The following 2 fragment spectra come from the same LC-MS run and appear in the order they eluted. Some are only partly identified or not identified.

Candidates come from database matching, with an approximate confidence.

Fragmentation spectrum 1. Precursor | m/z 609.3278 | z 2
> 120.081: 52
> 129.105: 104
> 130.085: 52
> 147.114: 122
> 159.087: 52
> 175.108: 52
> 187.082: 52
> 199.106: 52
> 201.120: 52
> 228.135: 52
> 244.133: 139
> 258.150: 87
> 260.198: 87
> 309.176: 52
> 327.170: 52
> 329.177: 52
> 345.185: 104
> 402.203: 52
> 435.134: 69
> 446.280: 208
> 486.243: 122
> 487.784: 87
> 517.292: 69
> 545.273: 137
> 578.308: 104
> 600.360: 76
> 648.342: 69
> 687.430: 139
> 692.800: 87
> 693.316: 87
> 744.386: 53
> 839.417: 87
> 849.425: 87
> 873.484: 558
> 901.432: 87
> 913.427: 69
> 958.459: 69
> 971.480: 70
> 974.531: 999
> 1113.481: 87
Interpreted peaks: y1 (147.11); y2 (260.20); y3 (446.28); y5 (687.43); y7 (873.48); y8 (974.53); b3 (244.13); b4 (345.19); b5 (402.20); b9 (958.46); y1-17 (130.09); b4-18 (327.17)
Best hit: SGVTGEQLWLK (confidence 0.95)
PTMs: none
Calculated monoisotopic mass: 1216.6452 Da
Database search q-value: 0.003
Observed mass: 1216.641 Da

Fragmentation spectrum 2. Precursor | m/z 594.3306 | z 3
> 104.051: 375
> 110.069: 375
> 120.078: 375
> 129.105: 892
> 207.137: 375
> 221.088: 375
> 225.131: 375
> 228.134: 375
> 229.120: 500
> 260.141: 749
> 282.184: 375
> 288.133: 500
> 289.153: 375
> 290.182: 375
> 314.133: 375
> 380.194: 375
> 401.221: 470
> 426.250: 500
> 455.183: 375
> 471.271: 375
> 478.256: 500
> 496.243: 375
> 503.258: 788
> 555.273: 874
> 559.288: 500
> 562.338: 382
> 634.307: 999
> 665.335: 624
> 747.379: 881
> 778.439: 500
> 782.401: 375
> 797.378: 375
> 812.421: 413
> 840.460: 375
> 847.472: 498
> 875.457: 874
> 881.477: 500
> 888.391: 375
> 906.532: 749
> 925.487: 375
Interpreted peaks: y6 (778.44); y7 (906.53); b4(2+) (289.15); b5 (634.31); b7 (875.46); y4-17(2+) (260.14); b4-18 (559.29)
Best hit: RFC(+71.04)VGLQKIEEIFK (confidence 0.35)
Observed mass: 1779.970 Da

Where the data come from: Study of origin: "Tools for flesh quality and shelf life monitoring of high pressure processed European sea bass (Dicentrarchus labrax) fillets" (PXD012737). The biological material was derived from Dicentrarchus labrax. Myofibrillar (Tris/DTT/SDS) or sarcoplasmic (Tris) muscle extracts, acrylamide alkylation, short-GeLC in-gel trypsin digestion, C18 cleanup; nanoLC ChromXP C18 45 min gradient, TripleTOF 5600, IDA library of pooled mixture then SWATH per pool. Sample conditions: run type: pooled QC. The protease here was trypsin. The experiment used TripleTOF 5600 as its mass spectrometer.